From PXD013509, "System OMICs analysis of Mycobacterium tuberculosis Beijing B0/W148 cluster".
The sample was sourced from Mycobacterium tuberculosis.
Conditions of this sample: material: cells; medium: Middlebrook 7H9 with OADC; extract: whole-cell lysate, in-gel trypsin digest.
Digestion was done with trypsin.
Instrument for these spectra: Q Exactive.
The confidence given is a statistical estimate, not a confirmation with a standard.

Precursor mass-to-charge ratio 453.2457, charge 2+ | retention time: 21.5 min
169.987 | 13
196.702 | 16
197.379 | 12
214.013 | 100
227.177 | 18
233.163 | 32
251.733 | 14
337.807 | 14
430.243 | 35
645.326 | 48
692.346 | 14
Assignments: y4 = 430.243, y6 = 645.326, a2 = 233.163
Proposed peptide: LFSQPTGR
Match probability: 90%
Mods: none; Elemental formula: C40H64N12O12; Precursor mass error: +0.2 ppm; Share of listed intensity explained: 36%; Observed mass: 904.477 Da; Order not fixed by the main ion series: L1-F2, S3-Q4, P5-R8